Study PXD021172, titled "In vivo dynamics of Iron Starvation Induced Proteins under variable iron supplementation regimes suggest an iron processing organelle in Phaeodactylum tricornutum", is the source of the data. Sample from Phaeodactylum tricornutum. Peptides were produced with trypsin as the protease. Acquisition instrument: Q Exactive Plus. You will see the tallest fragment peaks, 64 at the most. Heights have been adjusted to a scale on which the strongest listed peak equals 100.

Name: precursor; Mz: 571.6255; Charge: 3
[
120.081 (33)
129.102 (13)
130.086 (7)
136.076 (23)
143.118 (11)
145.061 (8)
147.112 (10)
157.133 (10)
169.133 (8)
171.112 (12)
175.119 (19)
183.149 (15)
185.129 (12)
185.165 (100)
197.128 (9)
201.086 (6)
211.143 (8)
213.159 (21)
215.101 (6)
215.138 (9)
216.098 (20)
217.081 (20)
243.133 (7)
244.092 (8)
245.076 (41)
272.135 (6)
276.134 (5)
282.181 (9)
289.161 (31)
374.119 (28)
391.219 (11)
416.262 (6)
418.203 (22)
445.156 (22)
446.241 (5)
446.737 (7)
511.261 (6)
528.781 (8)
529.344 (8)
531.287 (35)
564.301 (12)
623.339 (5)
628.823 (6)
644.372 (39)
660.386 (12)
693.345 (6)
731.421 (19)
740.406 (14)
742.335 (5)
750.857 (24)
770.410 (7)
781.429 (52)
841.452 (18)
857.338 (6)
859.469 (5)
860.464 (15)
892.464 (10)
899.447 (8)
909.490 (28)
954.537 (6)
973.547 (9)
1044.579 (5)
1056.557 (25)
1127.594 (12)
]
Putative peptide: LVDEEAFQHLIENR
Reliability: 99%
Modified residues: none
Formula: C75H117N21O25
Theoretical neutral mass: 1711.8529 Da
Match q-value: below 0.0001
Protein match: Uncharacterized protein (PHATRDRAFT_44393, B7FTY3)
Position in protein: 229-242
Neutral mass: 1711.855 Da
Fragment annotation:
a2: 185.165
y6: 781.429
internal-DE: 245.076
y5: 644.372
y4: 531.287
imm(F): 120.081
y2: 289.161
y7: 909.490
internal-DEE: 374.119
y8: 1056.557
y12(2+): 750.857
y3: 418.203
internal-DEEA: 445.156
b2: 213.159
internal-DE-CO: 217.081
internal-EN-CO: 216.098
y1: 175.119
y9: 1127.594
y9(2+): 564.301
y6(2+): 391.219
y7-NH3: 892.464
internal-IE-CO: 215.138
internal-EN: 244.092
y8(2+): 528.781
y7-NH3(2+): 446.737
internal-IE: 243.133
internal-EA: 201.086
y10(2+): 628.823
y2-NH3: 272.135
internal-VD: 215.101
y11(2+): 693.345
y7-H2O(2+): 446.241
internal-FQ: 276.134